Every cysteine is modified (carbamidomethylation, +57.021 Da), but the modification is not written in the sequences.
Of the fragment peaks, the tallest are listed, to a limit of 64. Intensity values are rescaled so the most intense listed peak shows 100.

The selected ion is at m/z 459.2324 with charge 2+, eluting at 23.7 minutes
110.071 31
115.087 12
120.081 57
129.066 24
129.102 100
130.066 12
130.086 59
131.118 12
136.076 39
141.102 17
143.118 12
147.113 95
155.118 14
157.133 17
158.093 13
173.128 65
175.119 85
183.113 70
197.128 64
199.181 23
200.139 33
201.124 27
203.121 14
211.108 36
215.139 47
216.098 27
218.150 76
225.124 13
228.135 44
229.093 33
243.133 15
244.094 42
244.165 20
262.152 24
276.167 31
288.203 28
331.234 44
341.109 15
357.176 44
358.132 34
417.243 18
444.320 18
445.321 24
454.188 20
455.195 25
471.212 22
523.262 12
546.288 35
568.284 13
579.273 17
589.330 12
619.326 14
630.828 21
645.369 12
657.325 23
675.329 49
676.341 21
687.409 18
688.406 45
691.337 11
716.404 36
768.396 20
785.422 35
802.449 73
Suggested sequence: ELEEELR
ID confidence: 0.98
Mods: none
Elemental formula: C38H64N10O16
Theoretical neutral mass: 916.4502 Da
Error: +0.1 ppm
Explained intensity: 16%
Cleavages seen: 5 of 6
Residues whose order the peaks leave open: E1-L2
Fragment ions:
* 175.119 = y1
* 288.203 = y2
* 417.243 = y3
* 546.288 = y4
* 675.329 = y5
* 243.133 = b2
* 158.093 = y1-NH3
* 657.325 = y5-H2O
* 225.124 = b2-H2O
* 215.139 = a2

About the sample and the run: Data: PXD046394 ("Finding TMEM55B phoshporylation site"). The biological material was derived from Homo sapiens. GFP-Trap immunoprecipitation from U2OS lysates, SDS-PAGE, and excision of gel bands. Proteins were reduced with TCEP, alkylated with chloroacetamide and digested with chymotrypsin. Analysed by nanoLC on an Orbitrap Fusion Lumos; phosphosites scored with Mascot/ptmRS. Sample conditions: strain: U2OS; material: cells; genotype: TMEM55B wild type-GFP expression (adenovirus); extract: GFP pull-down, gel band, chymotrypsin digest. Run on Orbitrap Fusion Lumos, fragmented with HCD.